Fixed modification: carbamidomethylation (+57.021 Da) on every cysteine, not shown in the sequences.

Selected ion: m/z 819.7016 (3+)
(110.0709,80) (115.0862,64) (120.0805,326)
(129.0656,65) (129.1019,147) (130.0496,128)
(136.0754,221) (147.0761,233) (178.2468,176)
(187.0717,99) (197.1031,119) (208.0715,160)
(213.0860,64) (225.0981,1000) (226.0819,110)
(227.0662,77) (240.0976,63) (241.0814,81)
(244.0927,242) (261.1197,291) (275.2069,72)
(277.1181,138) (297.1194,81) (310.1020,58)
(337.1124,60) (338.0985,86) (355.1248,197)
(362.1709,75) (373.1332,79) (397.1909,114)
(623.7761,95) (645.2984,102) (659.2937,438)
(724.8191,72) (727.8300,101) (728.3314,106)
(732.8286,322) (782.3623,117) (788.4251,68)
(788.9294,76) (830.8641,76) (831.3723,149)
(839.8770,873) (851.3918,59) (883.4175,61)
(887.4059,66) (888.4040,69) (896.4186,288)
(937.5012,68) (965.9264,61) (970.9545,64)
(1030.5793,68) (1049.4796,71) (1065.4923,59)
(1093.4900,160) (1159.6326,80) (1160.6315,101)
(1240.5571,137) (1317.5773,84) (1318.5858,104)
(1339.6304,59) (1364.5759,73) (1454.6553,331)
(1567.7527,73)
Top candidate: SHPLDAEHTSNGAFVDLFEENQ
Confidence in the match: very likely
Close rivals: -
Modified residues: none
Molecular formula: C106H153N29O39
Calculated mass: 2456.0880 Da
Error: -2.1 ppm
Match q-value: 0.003
Observed mass: 2456.083 Da
Fragment matches: b2 225.0981 | b16++ 839.8770 | b13++ 659.2937 | immonium F 120.0805 | b14++ 732.8286 | y2 261.1197 | b17++ 896.4186 | y2-NH3 244.0927 | y1 147.0761 | b16-H2O++ isotope 831.3723 | FE internal 277.1181 | y1-NH3 130.0496 | a2 197.1031 | b15++ 782.3623 | b13 isotope 1318.5858 | DA internal 187.0717 | b12++ 623.7761 | b13 1317.5773 | immonium H 110.0709 | y3-NH3 373.1332 | b16-H2O++ 830.8641 | FVD internal 362.1709 | b8 isotope 888.4040 | b8 887.4059 | y1-H2O 129.0656

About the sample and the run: Sample species: Prevotella intermedia ATCC 25611 = DSM 20706. Sample conditions: strain: ATCC 25611. Digestion protease: trypsin. The measurements were made on Orbitrap Fusion Lumos.